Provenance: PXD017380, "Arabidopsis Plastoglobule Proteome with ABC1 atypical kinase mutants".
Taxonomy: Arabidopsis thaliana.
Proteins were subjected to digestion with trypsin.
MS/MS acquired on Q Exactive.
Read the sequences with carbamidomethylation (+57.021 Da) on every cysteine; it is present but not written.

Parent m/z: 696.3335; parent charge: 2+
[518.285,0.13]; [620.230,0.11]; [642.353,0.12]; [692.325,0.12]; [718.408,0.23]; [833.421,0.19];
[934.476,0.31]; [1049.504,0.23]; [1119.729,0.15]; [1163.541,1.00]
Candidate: VENDTDSLEELK, secure, 99%
Calculated monoisotopic mass: 1390.6464 Da; Error: +4.4 ppm; Explained intensity: 81%; Cleavages seen: 6 of 11; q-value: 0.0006; Measured neutral mass: 1390.652 Da; Stretches of unproven order: V1-E2, S7-L8, E9-K12
Fragment ions: 518.29 y4 | 718.41 y6 | 833.42 y7 | 934.48 y8 | 1049.50 y9 | 1163.54 y10